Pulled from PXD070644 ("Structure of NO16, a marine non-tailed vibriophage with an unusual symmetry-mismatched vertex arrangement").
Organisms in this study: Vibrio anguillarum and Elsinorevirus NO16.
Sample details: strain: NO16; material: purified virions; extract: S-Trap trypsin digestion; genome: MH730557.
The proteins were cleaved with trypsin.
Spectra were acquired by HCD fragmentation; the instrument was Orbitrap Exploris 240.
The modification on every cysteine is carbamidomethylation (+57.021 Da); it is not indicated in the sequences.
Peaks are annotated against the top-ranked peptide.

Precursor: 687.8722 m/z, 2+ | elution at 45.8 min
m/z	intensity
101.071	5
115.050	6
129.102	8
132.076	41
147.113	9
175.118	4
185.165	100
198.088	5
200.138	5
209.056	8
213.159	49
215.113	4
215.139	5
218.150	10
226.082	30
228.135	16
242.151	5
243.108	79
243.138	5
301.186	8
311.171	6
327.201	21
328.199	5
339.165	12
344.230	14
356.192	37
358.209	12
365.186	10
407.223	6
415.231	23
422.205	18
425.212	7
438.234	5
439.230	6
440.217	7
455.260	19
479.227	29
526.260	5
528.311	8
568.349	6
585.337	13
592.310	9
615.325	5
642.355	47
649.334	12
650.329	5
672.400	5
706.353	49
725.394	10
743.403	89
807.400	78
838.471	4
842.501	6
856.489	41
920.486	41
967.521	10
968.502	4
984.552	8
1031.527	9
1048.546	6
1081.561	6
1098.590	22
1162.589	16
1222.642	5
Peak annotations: y1 +K = 147.113 | y2 +A = 218.150 | y3 +M(+15.99) = 365.186 | y4 +G = 422.205 | y5 +G = 479.227 | y6 +L = 592.310 | y7 +G = 649.334 | y8 +G = 706.353 | y9 +T = 807.400 | y10 +L = 920.486 | y11 +Q = 1048.546 | y12 +N = 1162.589 | b2 +VI = 213.159 | b3 +N = 327.201 | b4 +Q = 455.260 | b5 +L = 568.349 | y1-H2O = 129.102 | y2-H2O = 200.138 | y3-CH4SO = 301.186 | y4-CH4SO = 358.209 | y5-CH4SO = 415.231 | y6-CH4SO = 528.311 | y7-CH4SO = 585.337 | y8-CH4SO = 642.355 | y9-CH4SO = 743.403 | y10-CH4SO = 856.489 | y11-CH4SO = 984.552 | y11-NH3 = 1031.527 | y12-CH4SO = 1098.590 | b4-NH3 = 438.234 | a2 = 185.165 | internal GG = 115.050 | internal NQ-CO = 215.113 | internal LT = 215.139 | internal IN = 228.135 | internal QL = 242.151 | internal NQ = 243.108 | internal INQ = 356.192 | immonium Q = 101.071
Potential peptides:
1. VINQLTGGLGGM(+15.99)AK (confident, 99%)
Modified residues: oxidation on M12 | Chemical formula: C58H103N17O19S | Calculated mass: 1373.7337 Da | Matched intensity: 81% | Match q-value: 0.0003 | Protein match: Dihydrolipoyl dehydrogenase (lpdA, A0A191W1L6) | Protein positions: 93-106 | Measured neutral mass: 1373.730 Da